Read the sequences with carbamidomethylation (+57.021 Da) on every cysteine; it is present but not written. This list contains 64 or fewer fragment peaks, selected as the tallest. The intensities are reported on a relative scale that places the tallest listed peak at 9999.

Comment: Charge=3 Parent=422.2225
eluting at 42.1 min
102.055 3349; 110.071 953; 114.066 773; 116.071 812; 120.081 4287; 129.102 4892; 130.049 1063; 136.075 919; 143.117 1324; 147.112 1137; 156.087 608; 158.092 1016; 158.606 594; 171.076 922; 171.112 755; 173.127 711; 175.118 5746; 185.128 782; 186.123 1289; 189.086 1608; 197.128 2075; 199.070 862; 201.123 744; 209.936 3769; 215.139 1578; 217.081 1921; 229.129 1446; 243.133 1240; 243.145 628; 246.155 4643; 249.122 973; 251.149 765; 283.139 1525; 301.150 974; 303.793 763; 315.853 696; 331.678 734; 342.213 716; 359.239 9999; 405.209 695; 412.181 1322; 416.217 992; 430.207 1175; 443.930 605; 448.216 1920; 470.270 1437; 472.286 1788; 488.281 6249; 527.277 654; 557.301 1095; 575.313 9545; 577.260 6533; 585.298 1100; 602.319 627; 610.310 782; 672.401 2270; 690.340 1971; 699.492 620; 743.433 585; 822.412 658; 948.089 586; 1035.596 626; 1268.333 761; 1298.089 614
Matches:
  DGKFELSELAR (confidence 99%)
Mods: none
Molecular formula: C55H89N15O19
Theoretical neutral mass: 1263.6459 Da
Matched intensity: 66%
Bonds covered: 8 of 10
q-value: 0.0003
Observed mass: 1263.646 Da
Stretches of unproven order: D1-K3
Marked peaks:
| m/z | ion |
|---|---|
| 359.239 | y(3) |
| 575.313 | y(5) |
| 577.260 | b(5) |
| 488.281 | y(4) |
| 175.118 | y(1) |
| 246.155 | y(2) |
| 120.081 | imm. F |
| 102.055 | imm. E |
| 690.340 | b(6) |
| 217.081 | int(SE) |
| 448.216 | b(4) |
| 189.086 | int(SE-CO) |
| 215.139 | int(EL-CO) |
| 283.139 | b(3)-H2O |
| 229.129 | y(2)-NH3 |
| 470.270 | y(4)-H2O |
| 186.123 | int(GK) |
| 243.133 | int(EL) |
| 430.207 | b(4)-H2O |
| 557.301 | y(5)-H2O |
| 158.092 | y(1)-NH3 |
| 416.217 | prec-H2O+++ |
| 301.150 | b(3) |
| 199.070 | int(SE-H2O) |
| 185.128 | int(LA) |
| 201.123 | int(LS) |
| 342.213 | y(3)-NH3 |
| 173.127 | int(LS-CO) |
| 405.209 | int(KFE) |

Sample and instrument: Sample species: Actinia fragacea. The sample: extract: SDT buffer protein extract, trypsin digest. The enzyme used for digestion was trypsin. The experiment used Q Exactive HF as its mass spectrometer.